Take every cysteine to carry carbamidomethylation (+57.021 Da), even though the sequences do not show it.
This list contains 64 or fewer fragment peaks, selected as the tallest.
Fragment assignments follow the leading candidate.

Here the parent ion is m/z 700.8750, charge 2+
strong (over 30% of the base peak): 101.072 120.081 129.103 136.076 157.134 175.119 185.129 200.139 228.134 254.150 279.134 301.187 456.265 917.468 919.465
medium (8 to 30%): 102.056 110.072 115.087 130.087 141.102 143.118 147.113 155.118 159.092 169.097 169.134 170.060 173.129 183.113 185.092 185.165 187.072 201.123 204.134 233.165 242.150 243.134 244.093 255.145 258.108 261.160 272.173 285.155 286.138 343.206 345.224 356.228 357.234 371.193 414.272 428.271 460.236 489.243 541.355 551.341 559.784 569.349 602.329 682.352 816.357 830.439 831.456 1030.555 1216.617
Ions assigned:
- 175.12: y_1 +R
- 489.24: y_4 +AEN
- 602.33: y_5 +L
- 830.44: y_7 +DL
- 917.47: y_8 +S
- 1030.56: y_9 +L
- 1216.62: y_11 +GE
- 185.13: b_2 +LA
- 242.15: b_3 +G
- 371.19: b_4 +E
- 157.13: a_2
- 102.06: E immonium
Leading candidate: LAGELSDLLAENR [very strong, 99%]
Modified residues: none
Monoisotopic mass: 1399.7307 Da
Explained intensity: 18%
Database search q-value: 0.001
Specificity: one end was not made by the enzyme
Order not fixed by the main ion series: L1-A2, D7-L8, A10-N12

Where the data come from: Recorded for this sample: organism: Synechococcus; treatment: cyanophage infection. The enzyme used for digestion was trypsin. The spectra come from Q Exactive, and fragmentation was by HCD.